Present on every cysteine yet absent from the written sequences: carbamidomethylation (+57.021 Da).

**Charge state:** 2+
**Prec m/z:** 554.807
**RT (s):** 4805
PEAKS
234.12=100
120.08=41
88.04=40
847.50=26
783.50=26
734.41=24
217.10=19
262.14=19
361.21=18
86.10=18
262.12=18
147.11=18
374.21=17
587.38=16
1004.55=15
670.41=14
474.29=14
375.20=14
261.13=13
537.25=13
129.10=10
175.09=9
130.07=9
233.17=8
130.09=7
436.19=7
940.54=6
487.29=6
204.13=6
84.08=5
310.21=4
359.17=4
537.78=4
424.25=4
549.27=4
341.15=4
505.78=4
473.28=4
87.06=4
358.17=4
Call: NFLM[Oxidation]LLVDK
Match probability: 99%
Modifications: oxidation on M4
Elemental formula: C51H85N11O14S
Monoisotopic mass: 1107.5998 Da
Matched intensity: 80%
Cleavages seen: 7 of 8
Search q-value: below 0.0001
Species: Ectocarpus siliculosus
Peak annotations:
234.12: a(2)
120.08: immonium F
88.04: immonium D
847.50: y(7)
783.50: y(7)-CH4SO
734.41: y(6)
262.14: y(2)
361.21: y(3)
86.10: immonium L/I
262.12: b(2)
147.11: y(1)
374.21: int LM[Oxidation]L
587.38: y(5)
670.41: y(6)-CH4SO
474.29: y(4)
375.20: b(3)
261.13: int LM[Oxidation]
129.10: y(1)-H2O
130.09: y(1)-NH3
487.29: int LM[Oxidation]LL
84.08: immonium K-NH3
424.25: y(7)^2
473.28: int M[Oxidation]LLV
87.06: a(1)
358.17: b(3)-NH3

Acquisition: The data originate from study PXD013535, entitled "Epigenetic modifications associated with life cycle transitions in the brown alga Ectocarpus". Origin (species): Ectocarpus siliculosus. Protein cleavage by trypsin. The fragmentation method was HCD, and the measurements were made on Q Exactive HF-X.